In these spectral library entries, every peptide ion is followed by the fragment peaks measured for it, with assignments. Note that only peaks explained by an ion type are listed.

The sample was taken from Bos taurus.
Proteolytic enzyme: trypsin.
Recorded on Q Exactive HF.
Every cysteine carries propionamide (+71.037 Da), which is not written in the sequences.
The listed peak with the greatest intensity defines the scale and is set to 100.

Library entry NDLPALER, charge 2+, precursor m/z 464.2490
70.066(23) immonium P
84.045(8) immonium E-H2O
86.097(100) immonium L/I
87.056(4) a1
88.040(7) immonium D
102.055(9) immonium E
112.088(2) immonium R-NH3
175.119(17) y1
202.082(7) a2
230.077(24) b2
293.171(12) y5++
343.161(18) b3
417.245(3) y3
488.283(4) y4
585.335(47) y5
698.420(6) y6
Confidence in the match: 98%

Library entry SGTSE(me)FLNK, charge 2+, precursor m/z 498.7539
74.061(37) immonium T
84.081(96) immonium K-NH3
86.097(69) immonium L/I
87.056(7) immonium N
101.108(10) immonium K
117.066(17) a2
120.081(23) immonium F
129.102(100) y1-H2O
130.087(20) y1-NH3
145.060(20) b2
147.113(35) y1
228.097(6) b3-H2O
244.129(17) y2-NH3
246.107(13) b3
261.155(39) y2
315.131(9) b4-H2O
374.239(13) y3
417.723(7) y7-H2O++
446.232(21) y8-H2O++
489.747(7) parent-H2O++
491.246(5) int. SE(me)FL
521.308(24) y4
664.358(17) y5
751.397(29) y6
852.444(6) y7
Confidence in the match: 90%

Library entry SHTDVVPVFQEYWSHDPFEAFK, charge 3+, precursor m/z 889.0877
197.103(8) a2
197.128(9) int. VP
225.098(100) b2
258.110(8) int. QE
276.135(9) int. FQ
294.182(17) y2
316.151(17) int. TDV
326.146(18) b3
365.217(13) y3
441.174(21) b4
472.260(8) int. PVFQ
512.246(12) a5
540.243(13) b5
611.303(7) b11-H2O++
621.292(11) b6-H2O
639.311(31) b6
738.383(39) y6
853.413(12) y7
883.075(16) parent-H2O+++
990.462(15) y8
1013.971(40) y16++
1063.495(19) y17++
1077.502(23) y9
1263.583(15) y10
Confidence in the match: 99%